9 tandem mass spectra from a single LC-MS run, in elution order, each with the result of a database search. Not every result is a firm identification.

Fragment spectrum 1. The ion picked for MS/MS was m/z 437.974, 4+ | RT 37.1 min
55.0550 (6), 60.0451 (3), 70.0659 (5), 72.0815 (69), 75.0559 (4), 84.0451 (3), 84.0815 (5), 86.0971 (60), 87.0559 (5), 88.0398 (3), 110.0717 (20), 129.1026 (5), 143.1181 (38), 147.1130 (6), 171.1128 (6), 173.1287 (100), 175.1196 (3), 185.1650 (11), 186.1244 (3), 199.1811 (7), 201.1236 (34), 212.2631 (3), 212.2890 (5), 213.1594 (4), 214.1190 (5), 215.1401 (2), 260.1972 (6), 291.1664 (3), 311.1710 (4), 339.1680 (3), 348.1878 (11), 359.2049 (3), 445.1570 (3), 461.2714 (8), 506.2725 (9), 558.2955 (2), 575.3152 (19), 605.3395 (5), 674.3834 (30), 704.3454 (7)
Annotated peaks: 175.1196 [y1 +R] | 359.2049 [y3 +SP] | 506.2725 [y4 +F] | 605.3395 [y5 +V] | 704.3454 [y12²⁺] | 213.1594 [b2 +VL] | 185.1650 [a2] | 60.0451 [immonium S] | 70.0659 [immonium P] | 72.0815 [immonium V] | 84.0451 [immonium E-H2O] | 86.0971 [immonium L/I] | 88.0398 [immonium D] | 110.0717 [immonium H]
What it could be:
1. VLEEHDQVGHVFSPR (prob. 90%)
Modified residues: none
Calculated monoisotopic mass: 1747.8642 Da
Matched intensity: 39%

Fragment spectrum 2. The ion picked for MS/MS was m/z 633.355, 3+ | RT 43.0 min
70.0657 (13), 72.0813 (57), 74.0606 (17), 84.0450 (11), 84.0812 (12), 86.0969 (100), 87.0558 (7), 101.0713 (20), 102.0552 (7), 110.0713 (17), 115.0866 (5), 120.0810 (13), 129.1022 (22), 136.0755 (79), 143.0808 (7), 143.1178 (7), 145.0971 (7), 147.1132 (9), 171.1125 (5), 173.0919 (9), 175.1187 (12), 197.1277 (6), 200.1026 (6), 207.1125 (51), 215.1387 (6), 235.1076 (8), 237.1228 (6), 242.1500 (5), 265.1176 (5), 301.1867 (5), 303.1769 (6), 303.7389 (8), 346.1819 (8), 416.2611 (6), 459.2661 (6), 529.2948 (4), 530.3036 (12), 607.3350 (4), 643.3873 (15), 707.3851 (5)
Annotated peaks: 175.1187 [y1 +R] | 303.1769 [y2 +Q] | 416.2611 [y3 +I] | 530.3036 [y4 +N] | 643.3873 [y5 +L] | 529.2948 [b5] | 242.1500 [internal VAA] | 72.0813 [immonium V] | 84.0450 [immonium Q-NH3] | 84.0812 [immonium K-NH3] | 86.0969 [immonium L/I] | 87.0558 [immonium N] | 101.0713 [immonium Q]
What it could be:
1. SKDVVVAAQNSGVLNIQR (prob. 90%)
Modified residues: none
Calculated monoisotopic mass: 1897.0381 Da
Matched intensity: 44%

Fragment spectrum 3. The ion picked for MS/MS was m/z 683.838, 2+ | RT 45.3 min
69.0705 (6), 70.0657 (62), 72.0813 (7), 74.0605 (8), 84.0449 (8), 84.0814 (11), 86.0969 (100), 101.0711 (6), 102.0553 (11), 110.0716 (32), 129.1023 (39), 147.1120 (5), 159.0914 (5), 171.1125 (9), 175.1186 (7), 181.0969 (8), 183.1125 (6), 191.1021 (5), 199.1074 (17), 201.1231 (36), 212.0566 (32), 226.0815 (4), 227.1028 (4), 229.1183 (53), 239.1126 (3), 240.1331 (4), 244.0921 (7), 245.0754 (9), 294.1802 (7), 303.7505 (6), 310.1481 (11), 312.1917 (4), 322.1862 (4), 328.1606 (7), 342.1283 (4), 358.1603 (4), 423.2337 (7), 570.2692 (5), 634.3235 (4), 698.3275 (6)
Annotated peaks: 175.1186 [y1 +R] | 322.1862 [y2 +F] | 423.2337 [y3 +T] | 570.2692 [y4 +M[Oxidation]] | 698.3275 [y5 +Q] | 229.1183 [b2 +ID] | 358.1603 [b3 +E] | 201.1231 [a2] | 171.1125 [internal PT-CO] | 181.0969 [internal PT-H2O] | 199.1074 [internal PT] | 227.1028 [internal EP] | 245.0754 [internal DE] | 294.1802 [internal PTL-H2O] | 312.1917 [internal PTL] | 342.1283 [internal DEP] | 70.0657 [immonium P] | 74.0605 [immonium T] | 84.0449 [immonium E-H2O] | 86.0969 [immonium L/I] | 101.0711 [immonium Q] | 102.0553 [immonium E]
What it could be:
1. IDEPTLQM[Oxidation]TFR (prob. 99%)
Modified residues: oxidation on M8
Calculated monoisotopic mass: 1365.6599 Da
Matched intensity: 66%

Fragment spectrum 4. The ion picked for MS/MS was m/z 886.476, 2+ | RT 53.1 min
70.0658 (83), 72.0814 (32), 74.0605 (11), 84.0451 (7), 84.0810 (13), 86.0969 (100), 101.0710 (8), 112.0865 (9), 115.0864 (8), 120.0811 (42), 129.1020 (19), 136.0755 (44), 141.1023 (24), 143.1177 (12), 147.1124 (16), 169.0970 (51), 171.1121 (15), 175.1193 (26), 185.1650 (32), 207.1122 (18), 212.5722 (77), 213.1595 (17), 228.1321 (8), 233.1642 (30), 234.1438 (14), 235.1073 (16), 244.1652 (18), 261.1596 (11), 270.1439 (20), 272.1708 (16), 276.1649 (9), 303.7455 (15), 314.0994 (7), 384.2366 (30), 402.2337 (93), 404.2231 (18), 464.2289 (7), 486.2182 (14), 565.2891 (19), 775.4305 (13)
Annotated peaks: 147.1124 [y1 +K] | 234.1438 [y2 +S] | 402.2337 [y4 +PA] | 775.4305 [y7 +PIY] | 213.1595 [b2 +LV] | 129.1020 [y1-H2O] | 185.1650 [a2] | 141.1023 [internal PA-CO] | 169.0970 [internal PA] | 270.1439 [internal PAT] | 486.2182 [internal PATTD] | 70.0658 [immonium P] | 72.0814 [immonium V] | 74.0605 [immonium T] | 84.0810 [immonium K-NH3] | 86.0969 [immonium L/I] | 136.0755 [immonium Y]
What it could be:
1. LVPATTDALDPIYPASK (prob. 90%)
Modified residues: none
Calculated monoisotopic mass: 1770.9404 Da
Matched intensity: 58%

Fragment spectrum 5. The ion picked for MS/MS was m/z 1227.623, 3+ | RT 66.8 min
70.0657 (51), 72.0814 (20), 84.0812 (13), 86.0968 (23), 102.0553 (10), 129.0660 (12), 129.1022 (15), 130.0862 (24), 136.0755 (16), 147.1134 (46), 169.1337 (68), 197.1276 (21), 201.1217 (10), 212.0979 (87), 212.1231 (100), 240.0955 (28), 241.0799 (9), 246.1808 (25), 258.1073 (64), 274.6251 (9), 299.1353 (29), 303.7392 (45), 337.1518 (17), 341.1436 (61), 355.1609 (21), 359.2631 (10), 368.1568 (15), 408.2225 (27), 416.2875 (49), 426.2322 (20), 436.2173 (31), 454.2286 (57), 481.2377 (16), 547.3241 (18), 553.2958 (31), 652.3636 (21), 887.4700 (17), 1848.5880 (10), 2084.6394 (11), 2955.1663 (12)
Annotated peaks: 147.1134 [y1 +K] | 246.1808 [y2 +V] | 359.2631 [y3 +L] | 416.2875 [y4 +G] | 547.3241 [y5 +M] | 887.4700 [y8 +PNE] | 258.1073 [b2 +EQ] | 355.1609 [b3 +P] | 454.2286 [b4 +V] | 129.1022 [y1-H2O] | 130.0862 [y1-NH3] | 240.0955 [b2-H2O] | 241.0799 [b2-NH3] | 337.1518 [b3-H2O] | 436.2173 [b4-H2O] | 102.0553 [a1] | 426.2322 [a4] | 129.0660 [internal GA] | 169.1337 [internal PV-CO] | 197.1276 [internal PV] | 201.1217 [internal SL] | 299.1353 [internal PNS] | 341.1436 [internal PNE] | 553.2958 [internal PGADIV] | 70.0657 [immonium P] | 72.0814 [immonium V] | 84.0812 [immonium K-NH3] | 86.0968 [immonium L/I] | 136.0755 [immonium Y]
What it could be:
1. EQPVPGADIVVGVPNSSLSAASGYAEGAGLPNEMGLVK (prob. 60%)

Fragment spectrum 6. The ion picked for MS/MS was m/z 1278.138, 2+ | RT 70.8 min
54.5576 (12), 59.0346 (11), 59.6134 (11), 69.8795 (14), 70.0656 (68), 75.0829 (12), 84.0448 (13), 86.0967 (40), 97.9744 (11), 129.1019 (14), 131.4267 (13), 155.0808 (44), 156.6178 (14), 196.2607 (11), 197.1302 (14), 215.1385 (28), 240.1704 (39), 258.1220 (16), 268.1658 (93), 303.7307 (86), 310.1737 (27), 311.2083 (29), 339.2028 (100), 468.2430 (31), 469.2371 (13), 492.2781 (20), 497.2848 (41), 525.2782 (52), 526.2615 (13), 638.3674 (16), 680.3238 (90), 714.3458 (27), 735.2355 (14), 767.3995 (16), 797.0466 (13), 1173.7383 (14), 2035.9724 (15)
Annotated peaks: 310.1737 [y2 +YK] | 468.2430 [y4 +SA] | 680.3238 [y6 +PD] | 767.3995 [b7] | 129.1019 [y1-H2O] | 492.2781 [b5-H2O] | 215.1385 [a2] | 268.1658 [internal IPG] | 339.2028 [internal QPL] | 525.2782 [internal PGLAW] | 638.3674 [internal PGLAWI] | 70.0656 [immonium P] | 84.0448 [immonium E-H2O] | 86.0967 [immonium L/I]
What it could be:
1. EIPGLAWIGDGQPLADEIPDSAYK (prob. 60%)

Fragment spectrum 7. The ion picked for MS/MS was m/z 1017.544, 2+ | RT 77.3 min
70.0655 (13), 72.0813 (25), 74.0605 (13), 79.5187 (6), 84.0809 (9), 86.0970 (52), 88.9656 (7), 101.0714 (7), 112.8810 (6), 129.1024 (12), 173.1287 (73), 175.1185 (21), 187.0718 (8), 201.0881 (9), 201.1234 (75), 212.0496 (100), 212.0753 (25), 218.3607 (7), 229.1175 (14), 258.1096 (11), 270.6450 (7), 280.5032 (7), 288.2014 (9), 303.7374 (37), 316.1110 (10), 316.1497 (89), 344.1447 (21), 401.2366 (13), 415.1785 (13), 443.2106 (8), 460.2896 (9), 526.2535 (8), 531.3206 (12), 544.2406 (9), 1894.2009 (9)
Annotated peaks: 175.1185 [y1 +R] | 288.2014 [y2 +I] | 460.2896 [y4 +TA] | 531.3206 [y5 +A] | 201.1234 [b2 +TV] | 316.1497 [b3 +D] | 526.2535 [b5-H2O] | 74.0605 [a1] | 173.1287 [a2] | 187.0718 [internal DA] | 201.0881 [internal AE] | 229.1175 [internal DL] | 258.1096 [internal AEG] | 316.1110 [internal DAE] | 344.1447 [internal DLD] | 415.1785 [internal DLDA] | 443.2106 [internal VDLD] | 72.0813 [immonium V] | 86.0970 [immonium L/I]
What it could be:
1. TVDLDAEGVILTFEATAIR (prob. 90%)
Modified residues: none
Calculated monoisotopic mass: 2033.0681 Da
Matched intensity: 64%

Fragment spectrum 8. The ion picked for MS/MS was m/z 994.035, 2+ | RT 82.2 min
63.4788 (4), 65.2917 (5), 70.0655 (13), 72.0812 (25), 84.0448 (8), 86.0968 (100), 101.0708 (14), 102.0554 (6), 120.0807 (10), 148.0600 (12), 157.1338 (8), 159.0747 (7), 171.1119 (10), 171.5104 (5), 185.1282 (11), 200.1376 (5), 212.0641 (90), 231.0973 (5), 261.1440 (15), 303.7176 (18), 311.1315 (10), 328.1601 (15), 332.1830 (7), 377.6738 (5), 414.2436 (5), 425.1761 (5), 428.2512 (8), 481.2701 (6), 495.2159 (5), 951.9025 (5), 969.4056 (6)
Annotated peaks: 148.0600 [y1 +E] | 261.1440 [y2 +L] | 332.1830 [y3 +A] | 328.1601 [b3 +QAQ] | 311.1315 [b3-NH3] | 101.0708 [a1] | 157.1338 [internal AL-CO] | 159.0747 [internal TG] | 171.1119 [internal GL] | 185.1282 [internal AL] | 231.0973 [internal TE] | 72.0812 [immonium V] | 84.0448 [immonium E-H2O] | 86.0968 [immonium L/I] | 102.0554 [immonium E]
What it could be:
1. QAQITTEITEITGGLVALE (prob. 60%)

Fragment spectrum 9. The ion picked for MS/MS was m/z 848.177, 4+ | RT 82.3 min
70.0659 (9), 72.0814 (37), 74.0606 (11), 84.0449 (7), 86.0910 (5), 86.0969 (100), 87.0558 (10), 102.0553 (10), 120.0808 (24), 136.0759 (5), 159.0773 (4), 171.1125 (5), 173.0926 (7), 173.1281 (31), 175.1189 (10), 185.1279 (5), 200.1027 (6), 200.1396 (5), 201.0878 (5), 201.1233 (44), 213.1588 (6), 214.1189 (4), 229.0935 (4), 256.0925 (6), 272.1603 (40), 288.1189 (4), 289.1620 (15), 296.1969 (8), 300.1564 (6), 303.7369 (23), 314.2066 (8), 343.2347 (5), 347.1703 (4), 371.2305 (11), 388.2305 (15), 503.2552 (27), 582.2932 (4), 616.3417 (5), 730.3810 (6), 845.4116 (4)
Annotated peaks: 175.1189 [y1 +R] | 289.1620 [y2 +N] | 388.2305 [y3 +V] | 503.2552 [y4 +D] | 616.3417 [y5 +I] | 730.3810 [y6 +N] | 845.4116 [y7 +D] | 201.1233 [b2 +SL] | 272.1603 [b3 +A] | 371.2305 [b4 +V] | 582.2932 [b7-NH3] | 173.1281 [a2] | 343.2347 [a4] | 159.0773 [internal SA] | 171.1125 [internal AV] | 173.0926 [internal TA] | 185.1279 [internal LA] | 201.0878 [internal AE] | 213.1588 [internal VI] | 214.1189 [internal VN] | 229.0935 [internal NN] | 288.1189 [internal SAE] | 296.1969 [internal LTV-H2O] | 300.1564 [internal VAE] | 314.2066 [internal LTV] | 72.0814 [immonium V] | 74.0606 [immonium T] | 84.0449 [immonium E-H2O] | 86.0969 [immonium L/I] | 87.0558 [immonium N] | 102.0553 [immonium E] | 120.0808 [immonium F]
What it could be:
1. SLAVNGGVAEFSNNLLTVIADSAETADNIDVNR (prob. 90%)
Modified residues: none
Calculated monoisotopic mass: 3388.6747 Da
Matched intensity: 89%

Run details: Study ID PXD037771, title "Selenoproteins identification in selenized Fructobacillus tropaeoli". The analysed material came from Fructobacillus tropaeoli. Experimental condition: strain: CRL 2034; material: cell-free extract; medium: MRSf; time: 24 h growth; extract: size-exclusion chromatography selenium peak fraction, trypsin digest. Proteins were cut into peptides with trypsin. Note that the data were acquired on Q Exactive HF with HCD fragmentation.